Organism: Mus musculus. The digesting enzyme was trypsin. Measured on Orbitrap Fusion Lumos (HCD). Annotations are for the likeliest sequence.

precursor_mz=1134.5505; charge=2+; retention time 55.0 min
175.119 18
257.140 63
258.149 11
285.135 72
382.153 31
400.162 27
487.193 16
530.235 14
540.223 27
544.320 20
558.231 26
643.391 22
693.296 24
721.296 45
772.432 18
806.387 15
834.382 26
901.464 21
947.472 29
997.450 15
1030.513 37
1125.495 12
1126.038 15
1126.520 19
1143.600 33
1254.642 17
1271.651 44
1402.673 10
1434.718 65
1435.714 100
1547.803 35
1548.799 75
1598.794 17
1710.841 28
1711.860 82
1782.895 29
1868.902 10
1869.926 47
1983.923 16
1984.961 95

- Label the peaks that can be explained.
  175.119 → y1 +R
544.320 → y5
643.391 → y6 +V
772.432 → y7 +E
901.464 → y8 +E
1030.513 → y9 +E
1143.600 → y10 +I
1271.651 → y11 +Q
1434.718 → y12 +Y
1547.803 → y13 +L
1710.841 → y14 +Y
285.135 → b2 +HF
400.162 → b3 +D
487.193 → b4 +S
558.231 → b5 +A
721.296 → b6 +Y
834.382 → b7 +L
997.450 → b8 +Y
1125.495 → b9 +Q
1254.642 → y11-NH3
382.153 → b3-H2O
540.223 → b5-H2O
257.140 → a2
530.235 → a5
693.296 → a6
806.387 → a7
1126.038 → prec-NH3++
1435.714 → y12 isotope

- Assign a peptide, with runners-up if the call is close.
  HFDSAYLYQIEEEVGQAIR - 0.99